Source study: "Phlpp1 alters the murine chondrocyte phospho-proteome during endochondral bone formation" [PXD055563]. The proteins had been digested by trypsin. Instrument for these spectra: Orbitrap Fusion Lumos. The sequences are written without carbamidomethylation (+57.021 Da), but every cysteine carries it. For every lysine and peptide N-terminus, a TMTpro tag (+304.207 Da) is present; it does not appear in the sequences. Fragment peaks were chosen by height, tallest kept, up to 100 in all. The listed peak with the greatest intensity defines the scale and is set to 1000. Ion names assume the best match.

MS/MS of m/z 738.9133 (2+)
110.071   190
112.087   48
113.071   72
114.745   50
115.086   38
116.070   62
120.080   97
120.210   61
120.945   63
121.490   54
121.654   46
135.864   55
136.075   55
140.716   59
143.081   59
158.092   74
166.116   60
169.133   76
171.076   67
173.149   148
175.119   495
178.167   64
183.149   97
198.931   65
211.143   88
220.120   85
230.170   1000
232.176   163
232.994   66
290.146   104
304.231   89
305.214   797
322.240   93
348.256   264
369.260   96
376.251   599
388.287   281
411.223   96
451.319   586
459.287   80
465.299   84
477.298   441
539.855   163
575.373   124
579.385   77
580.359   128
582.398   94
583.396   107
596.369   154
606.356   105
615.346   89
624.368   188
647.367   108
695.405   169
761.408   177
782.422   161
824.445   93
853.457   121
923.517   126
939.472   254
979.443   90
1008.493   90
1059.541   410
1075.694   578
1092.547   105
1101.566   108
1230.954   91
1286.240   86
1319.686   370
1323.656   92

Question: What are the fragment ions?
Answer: y1 +K at 451.319, y4 +EDS at 782.422, y5 +A at 853.457, y7 +TF at 1101.566, b1 +A at 376.251, b2 +T at 477.298, b3 +F at 624.368, b4 +A at 695.405, b5 +E at 824.445, b6 +D at 939.472, b2-H2O at 459.287, b3-H2O at 606.356, b7-H2O at 1008.493, a1 at 348.256, a3 at 596.369, Imm-F at 120.080, whole tag at 305.214

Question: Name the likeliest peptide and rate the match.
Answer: ATFAEDSK, 99%